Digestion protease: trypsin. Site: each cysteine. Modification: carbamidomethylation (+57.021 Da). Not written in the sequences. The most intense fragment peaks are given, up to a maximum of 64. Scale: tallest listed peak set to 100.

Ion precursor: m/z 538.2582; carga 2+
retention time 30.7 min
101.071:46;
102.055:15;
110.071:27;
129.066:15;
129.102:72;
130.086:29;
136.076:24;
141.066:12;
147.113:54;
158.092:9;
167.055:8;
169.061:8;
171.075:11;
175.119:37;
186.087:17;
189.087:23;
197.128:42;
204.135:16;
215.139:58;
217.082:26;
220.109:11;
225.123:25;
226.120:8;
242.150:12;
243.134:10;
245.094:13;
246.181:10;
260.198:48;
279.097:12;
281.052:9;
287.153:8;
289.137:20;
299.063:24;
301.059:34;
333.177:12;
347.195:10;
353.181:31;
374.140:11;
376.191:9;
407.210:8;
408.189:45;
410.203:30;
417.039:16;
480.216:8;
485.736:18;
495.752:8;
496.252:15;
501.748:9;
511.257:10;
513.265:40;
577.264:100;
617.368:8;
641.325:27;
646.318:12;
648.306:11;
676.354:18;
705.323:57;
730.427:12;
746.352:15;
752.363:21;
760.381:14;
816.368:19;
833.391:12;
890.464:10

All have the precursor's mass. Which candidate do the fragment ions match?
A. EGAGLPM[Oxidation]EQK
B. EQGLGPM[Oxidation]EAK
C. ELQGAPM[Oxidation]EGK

The answer is C. Matched ions (b and y): 2 for A, 3 for B and 10 for C.

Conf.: high
Peaks accounted for: 101.071 imm. Q, 102.055 a1, 129.102 y1-H2O, 130.086 y1-NH3, 147.113 y1, 204.135 y2, 215.139 a2, 225.123 b2-H2O, 226.120 internal GAP, 243.134 b2, 289.137 y5++, 333.177 y3, 353.181 b3-H2O, 374.140 internal PM[Oxidation]E, 408.189 y8-H2O++, 410.203 b4-H2O, 480.216 y4, 513.265 y5-CH4SO, 577.264 y5, 641.325 y7-CH4SO, 648.306 y6, 705.323 y7, 816.368 y8-NH3, 833.391 y8